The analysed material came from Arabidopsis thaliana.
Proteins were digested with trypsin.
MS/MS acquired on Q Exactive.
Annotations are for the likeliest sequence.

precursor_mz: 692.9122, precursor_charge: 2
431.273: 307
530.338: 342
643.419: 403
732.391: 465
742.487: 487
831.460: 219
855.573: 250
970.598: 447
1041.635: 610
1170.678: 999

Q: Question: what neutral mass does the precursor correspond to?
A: The calculation (m/z − 1.00728) × 2 returns 1383.810 Da.

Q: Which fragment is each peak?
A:
530.338: y6
643.419: y7 +I
742.487: y8 +V
855.573: y9 +I
970.598: y10 +D
1041.635: y11 +A
1170.678: y12 +E

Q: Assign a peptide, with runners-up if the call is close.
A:
1. TLEADIVIVGVGAK, probability 99%

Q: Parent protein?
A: Monodehydroascorbate reductase 1, peroxisomal (MDAR1, Q9LFA3), residues 249 to 262 (other genes whose proteins hold it: 1).

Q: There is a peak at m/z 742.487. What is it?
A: The m/z 742.487 peak is y8, meaning the last 8 residues (VIVGVGAK), charge 1+.

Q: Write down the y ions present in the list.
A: y6, y7, y8, y9, y10, y11 and y12.